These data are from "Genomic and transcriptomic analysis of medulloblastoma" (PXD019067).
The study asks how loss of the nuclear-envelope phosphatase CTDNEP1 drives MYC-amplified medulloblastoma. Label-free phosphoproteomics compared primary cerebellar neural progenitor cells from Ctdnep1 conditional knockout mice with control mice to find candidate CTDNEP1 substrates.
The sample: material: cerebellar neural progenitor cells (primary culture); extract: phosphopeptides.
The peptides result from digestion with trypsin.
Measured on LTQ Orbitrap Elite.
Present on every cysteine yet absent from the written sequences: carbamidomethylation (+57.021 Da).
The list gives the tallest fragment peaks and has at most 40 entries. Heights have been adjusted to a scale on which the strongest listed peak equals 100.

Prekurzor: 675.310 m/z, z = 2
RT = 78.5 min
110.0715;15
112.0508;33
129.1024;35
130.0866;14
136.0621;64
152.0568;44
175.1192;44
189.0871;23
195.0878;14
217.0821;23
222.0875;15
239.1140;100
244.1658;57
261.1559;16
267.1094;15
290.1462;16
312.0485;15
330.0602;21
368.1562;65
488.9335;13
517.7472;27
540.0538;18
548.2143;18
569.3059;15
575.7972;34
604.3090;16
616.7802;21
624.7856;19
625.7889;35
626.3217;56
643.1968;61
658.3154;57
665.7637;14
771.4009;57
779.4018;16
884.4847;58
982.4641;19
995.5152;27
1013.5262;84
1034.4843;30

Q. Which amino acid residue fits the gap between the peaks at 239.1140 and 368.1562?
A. Delta = 129.0422; match: glutamate (E) (residue mass 129.0426).

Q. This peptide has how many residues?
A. 11 amino acid residues.

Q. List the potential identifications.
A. THEILGS(+79.97)LEDR
Probability: 99%

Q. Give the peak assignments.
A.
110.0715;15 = Imm-H
112.0508;33 = ?
129.1024;35 = ?
130.0866;14 = ?
136.0621;64 = ?
152.0568;44 = ?
175.1192;44 = y1
189.0871;23 = ?
195.0878;14 = ?
217.0821;23 = ?
222.0875;15 = ?
239.1140;100 = b2
244.1658;57 = ?
261.1559;16 = ?
267.1094;15 = int. HE
290.1462;16 = y2
312.0485;15 = ?
330.0602;21 = ?
368.1562;65 = b3
488.9335;13 = ?
517.7472;27 = ?
540.0538;18 = ?
548.2143;18 = ?
569.3059;15 = ?
575.7972;34 = y10-H3PO4²⁺
604.3090;16 = ?
616.7802;21 = ?
624.7856;19 = y10²⁺
625.7889;35 = ?
626.3217;56 = p-H3PO4²⁺
643.1968;61 = ?
658.3154;57 = y6-H3PO4
665.7637;14 = ?
771.4009;57 = y7-H3PO4
779.4018;16 = ?
884.4847;58 = y8-H3PO4
982.4641;19 = y8
995.5152;27 = ?
1013.5262;84 = y9-H3PO4
1034.4843;30 = ?

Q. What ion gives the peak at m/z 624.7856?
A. It is y10²⁺ at m/z 624.7856: the last 10 residues (HEILGSLEDR), charge 2+.

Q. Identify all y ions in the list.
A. y1, y2, y8 and y10.

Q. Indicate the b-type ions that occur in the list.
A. b2 and b3.

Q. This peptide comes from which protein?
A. Nestin (Nes, Q6P5H2), residues 913 to 923.